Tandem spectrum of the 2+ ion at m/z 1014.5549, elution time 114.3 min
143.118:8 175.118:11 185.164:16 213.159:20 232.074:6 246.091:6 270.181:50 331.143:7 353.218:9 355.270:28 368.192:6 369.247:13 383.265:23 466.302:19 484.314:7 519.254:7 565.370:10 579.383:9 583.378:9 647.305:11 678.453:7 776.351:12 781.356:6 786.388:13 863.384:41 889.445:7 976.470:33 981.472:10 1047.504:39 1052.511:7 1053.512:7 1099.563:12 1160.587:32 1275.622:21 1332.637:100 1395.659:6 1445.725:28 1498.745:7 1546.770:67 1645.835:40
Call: LVGIVTLGDLALSEQTNER [0.99]
Molecular formula: C87H150N24O31; Theoretical neutral mass: 2027.0899 Da; Matched intensity: 80%; Bond coverage: 15 of 18; Protein's organism: Bacillus atrophaeus; Precursor neutral mass: 2027.095 Da
Peaks accounted for:
175.118 y1
519.254 y4
647.305 y5
776.351 y6
863.384 y7
976.470 y8
1047.504 y9
1160.587 y10
1275.622 y11
1332.637 y12
1445.725 y13
1546.770 y14
1645.835 y15
213.159 b2
270.181 b3
383.265 b4
583.378 b6
565.370 b6-H2O
678.453 b7-H2O
185.164 a2
355.270 a4
369.247 internal VGIV

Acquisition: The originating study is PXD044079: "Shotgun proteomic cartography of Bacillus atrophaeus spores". The sample derives from Bacillus atrophaeus ATCC 9372. Experimental condition: strain: ATCC 9372; material: spores; extract: SDS-PAGE single band, trypsin digest. Protease for the digest: trypsin. The measurements were made on Q Exactive HF.